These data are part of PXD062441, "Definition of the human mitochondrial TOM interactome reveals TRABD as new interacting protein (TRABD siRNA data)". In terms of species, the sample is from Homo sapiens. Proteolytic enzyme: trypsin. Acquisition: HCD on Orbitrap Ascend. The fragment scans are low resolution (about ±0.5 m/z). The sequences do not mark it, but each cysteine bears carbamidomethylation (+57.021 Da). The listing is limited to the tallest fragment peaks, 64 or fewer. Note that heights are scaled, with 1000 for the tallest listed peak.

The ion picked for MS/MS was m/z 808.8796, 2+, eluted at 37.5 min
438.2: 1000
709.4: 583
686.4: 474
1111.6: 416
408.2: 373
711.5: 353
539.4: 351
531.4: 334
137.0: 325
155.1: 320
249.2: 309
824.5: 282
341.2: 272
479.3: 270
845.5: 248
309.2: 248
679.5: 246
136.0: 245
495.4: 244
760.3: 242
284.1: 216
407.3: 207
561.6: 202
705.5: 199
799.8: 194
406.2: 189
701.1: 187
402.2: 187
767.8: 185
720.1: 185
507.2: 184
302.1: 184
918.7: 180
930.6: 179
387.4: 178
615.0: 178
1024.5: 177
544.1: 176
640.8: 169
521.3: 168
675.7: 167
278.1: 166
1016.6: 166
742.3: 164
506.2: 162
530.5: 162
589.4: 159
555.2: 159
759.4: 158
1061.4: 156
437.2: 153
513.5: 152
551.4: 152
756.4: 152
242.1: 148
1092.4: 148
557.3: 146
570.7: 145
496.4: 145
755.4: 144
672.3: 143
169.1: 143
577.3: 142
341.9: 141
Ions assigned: 438.2 is y4+; 709.4 is y7+; 1111.6 is y11+; 539.4 is y5+; 155.1 is y1+; 341.2 is y3+; 284.1 is y2+; 799.8 is prec-H2O++; 1024.5 is y10+; 521.3 is y5-H2O+; 506.2 is b5+
Match: GMTSESDSIGLTPGEK[Label:13C(6)15N(2)]
Assignment confidence: 0.99
Modifications: a heavy SILAC label on K16
Mass error: -2.7 ppm
Intensity explained: 27%
Backbone bonds with an ion: 8 of 15
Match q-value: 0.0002
Source protein: DNA mismatch repair protein Msh6 (MSH6, P52701)
Organism: Homo sapiens